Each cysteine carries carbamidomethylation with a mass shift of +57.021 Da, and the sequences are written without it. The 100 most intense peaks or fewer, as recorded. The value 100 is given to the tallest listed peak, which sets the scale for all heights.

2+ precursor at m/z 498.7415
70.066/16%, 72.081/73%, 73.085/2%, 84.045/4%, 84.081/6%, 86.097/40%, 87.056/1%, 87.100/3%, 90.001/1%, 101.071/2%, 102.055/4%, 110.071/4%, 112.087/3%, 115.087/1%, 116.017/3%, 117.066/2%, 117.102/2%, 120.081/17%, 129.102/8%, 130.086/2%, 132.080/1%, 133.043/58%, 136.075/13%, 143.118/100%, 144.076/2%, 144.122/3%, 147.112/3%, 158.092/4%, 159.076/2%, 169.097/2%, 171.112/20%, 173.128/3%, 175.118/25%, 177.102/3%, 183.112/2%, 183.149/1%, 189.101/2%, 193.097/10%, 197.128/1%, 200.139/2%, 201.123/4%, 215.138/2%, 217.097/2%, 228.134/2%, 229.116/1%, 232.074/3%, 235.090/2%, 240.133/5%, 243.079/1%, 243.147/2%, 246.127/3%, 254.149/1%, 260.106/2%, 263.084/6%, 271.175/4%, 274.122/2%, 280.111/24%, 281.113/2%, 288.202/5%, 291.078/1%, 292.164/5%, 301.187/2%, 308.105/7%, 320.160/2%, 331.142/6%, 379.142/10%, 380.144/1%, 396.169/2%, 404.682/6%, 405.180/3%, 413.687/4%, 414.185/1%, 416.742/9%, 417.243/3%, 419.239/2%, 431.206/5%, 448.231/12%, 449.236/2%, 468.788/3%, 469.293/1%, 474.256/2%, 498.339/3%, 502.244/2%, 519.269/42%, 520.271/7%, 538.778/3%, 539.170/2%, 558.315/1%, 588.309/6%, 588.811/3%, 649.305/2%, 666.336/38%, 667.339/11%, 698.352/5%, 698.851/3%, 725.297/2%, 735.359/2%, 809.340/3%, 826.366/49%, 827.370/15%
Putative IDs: {"AVCFACLR": "99%"}
Chemical formula: C42H69N13O11S2 | Monoisotopic mass: 995.4681 Da | Error: +0.4 ppm | Protein match: Clathrin heavy chain (CHC, B7G4Y3) | Location: 1266-1273 | Taxon: Phaeodactylum tricornutum | Order taken from the database: A1-V2
What each peak is: 72.081 (V immonium); 73.085 (V immonium iso1); 86.097 (L/I immonium); 87.100 (L/I immonium iso1); 112.087 (R-NH3 immonium); 120.081 (F immonium); 133.043 (C(cam) immonium); 143.118 (a2); 144.122 (a2 iso1); 158.092 (y1-NH3); 171.112 (b2); 175.118 (y1); 232.074 (int AC); 246.127 (int CL-CO); 260.106 (int VC); 271.175 (y2-NH3); 274.122 (int CL); 280.111 (int CF-CO); 281.113 (int CF-CO iso1); 288.202 (y2); 308.105 (int CF); 331.142 (b3); 379.142 (int CFA); 380.144 (int CFA iso1); 413.687 (y6(2+)); 414.185 (y6(2+) iso1); 431.206 (y3-NH3); 448.231 (y3); 449.236 (y3 iso1); 502.244 (y4-NH3); 519.269 (y4); 520.271 (y4 iso1); 539.170 (int CFAC); 649.305 (y5-NH3); 666.336 (y5); 667.339 (y5 iso1); 809.340 (y6-NH3); 826.366 (y6); 827.370 (y6 iso1)

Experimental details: In terms of species, the sample is from Phaeodactylum tricornutum. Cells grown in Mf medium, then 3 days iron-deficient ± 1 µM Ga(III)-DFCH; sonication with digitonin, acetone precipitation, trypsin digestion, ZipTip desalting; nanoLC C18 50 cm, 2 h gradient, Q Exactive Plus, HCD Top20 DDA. Sample details: material: cells. Cleaved with trypsin. MS/MS acquired on Q Exactive Plus.